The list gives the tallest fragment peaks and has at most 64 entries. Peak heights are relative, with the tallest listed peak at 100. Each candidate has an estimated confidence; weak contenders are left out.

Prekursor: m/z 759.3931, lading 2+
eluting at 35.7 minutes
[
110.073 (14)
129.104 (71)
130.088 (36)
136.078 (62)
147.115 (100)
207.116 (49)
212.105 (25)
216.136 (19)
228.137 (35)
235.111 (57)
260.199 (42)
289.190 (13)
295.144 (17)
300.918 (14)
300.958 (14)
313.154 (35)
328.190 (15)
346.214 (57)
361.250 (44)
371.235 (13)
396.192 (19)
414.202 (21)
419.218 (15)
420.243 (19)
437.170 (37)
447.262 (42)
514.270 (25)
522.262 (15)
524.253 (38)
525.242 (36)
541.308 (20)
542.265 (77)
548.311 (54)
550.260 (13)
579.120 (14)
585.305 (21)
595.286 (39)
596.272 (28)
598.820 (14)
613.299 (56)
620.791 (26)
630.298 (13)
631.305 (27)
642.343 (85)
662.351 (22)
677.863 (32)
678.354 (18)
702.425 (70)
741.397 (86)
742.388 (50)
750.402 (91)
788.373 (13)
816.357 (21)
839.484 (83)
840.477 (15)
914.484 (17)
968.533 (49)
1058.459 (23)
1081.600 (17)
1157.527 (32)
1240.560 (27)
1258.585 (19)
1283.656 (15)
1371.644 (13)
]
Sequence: YASDLEHGGQVTIK
Estimated confidence: firm
PTMs: none; Monoisotopic mass: 1516.7522 Da; Precursor mass error: +12.8 ppm; Intensity explained: 52%
Peak identities: [(110.073, "immonium H"), (129.104, "y1-H2O"), (130.088, "y1-NH3"), (136.078, "immonium Y"), (147.115, "y1"), (207.116, "a2"), (228.137, "int(QV)"), (235.111, "b2"), (260.199, "y2"), (361.250, "y3"), (420.243, "y8++"), (437.170, "b4"), (522.262, "a5"), (541.308, "y10++"), (550.260, "b5"), (598.820, "y11++"), (620.791, "b12-H2O++"), (642.343, "y12++"), (677.863, "y13++"), (702.425, "y7"), (816.357, "b7"), (839.484, "y8"), (968.533, "y9"), (1058.459, "b10"), (1081.600, "y10"), (1157.527, "b11"), (1240.560, "b12-H2O"), (1258.585, "b12"), (1283.656, "y12"), (1371.644, "b13")]

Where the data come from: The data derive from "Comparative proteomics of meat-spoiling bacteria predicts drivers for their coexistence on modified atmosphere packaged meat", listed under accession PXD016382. Protein digestion was performed with trypsin. Spectra were recorded on Q Exactive HF-X using HCD fragmentation.